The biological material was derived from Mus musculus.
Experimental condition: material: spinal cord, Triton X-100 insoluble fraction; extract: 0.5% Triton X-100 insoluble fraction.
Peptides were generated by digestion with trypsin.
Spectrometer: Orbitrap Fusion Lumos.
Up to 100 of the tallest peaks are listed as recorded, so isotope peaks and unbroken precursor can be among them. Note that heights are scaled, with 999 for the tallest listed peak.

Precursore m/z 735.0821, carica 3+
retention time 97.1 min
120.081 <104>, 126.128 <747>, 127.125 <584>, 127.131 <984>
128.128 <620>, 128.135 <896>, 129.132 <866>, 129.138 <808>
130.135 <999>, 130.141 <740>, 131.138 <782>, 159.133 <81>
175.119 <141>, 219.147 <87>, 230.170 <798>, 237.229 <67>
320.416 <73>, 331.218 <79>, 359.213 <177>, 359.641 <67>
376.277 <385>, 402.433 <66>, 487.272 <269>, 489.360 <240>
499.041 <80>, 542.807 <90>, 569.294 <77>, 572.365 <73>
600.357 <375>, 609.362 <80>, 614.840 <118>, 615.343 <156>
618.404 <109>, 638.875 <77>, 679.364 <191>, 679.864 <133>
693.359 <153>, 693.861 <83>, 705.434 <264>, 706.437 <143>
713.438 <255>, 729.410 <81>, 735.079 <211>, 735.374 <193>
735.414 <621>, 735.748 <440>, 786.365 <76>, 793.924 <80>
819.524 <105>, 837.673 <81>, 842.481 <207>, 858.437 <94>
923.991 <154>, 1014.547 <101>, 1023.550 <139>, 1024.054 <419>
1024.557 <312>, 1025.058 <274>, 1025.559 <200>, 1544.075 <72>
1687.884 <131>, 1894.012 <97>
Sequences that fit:
- [+229.1629]-EQLLEREEEISELK[+229.1629] - 99%
Mass error: +4.3 ppm; Matched intensity: 70%; Bond coverage: 10 of 13; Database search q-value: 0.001; Source protein: Liprin-alpha 4 (Ppfia4, B8QI36); Residues: 92-105; Order not fixed by the main ion series: R6-E9
Assignments: 126.128 = reporter | 127.125 = reporter | 127.131 = reporter | 128.128 = reporter | 128.135 = reporter | 129.132 = reporter | 129.138 = reporter | 130.135 = reporter | 130.141 = reporter | 131.138 = reporter | 230.170 = cleaved tag | 331.218 = a1 | 359.213 = b1 | 376.277 = y1 | 487.272 = b2 | 489.360 = y2 | 572.365 = a3 | 600.357 = b3 | 618.404 = y3 | 693.359 = b9^2+ | 693.861 = b9^2+ isotope | 705.434 = y4 | 706.437 = y4 isotope | 713.438 = b4 | 729.410 = prec-NH3^3+ | 735.079 = prec^3+ | 793.924 = y11-NH3^2+ | 842.481 = b5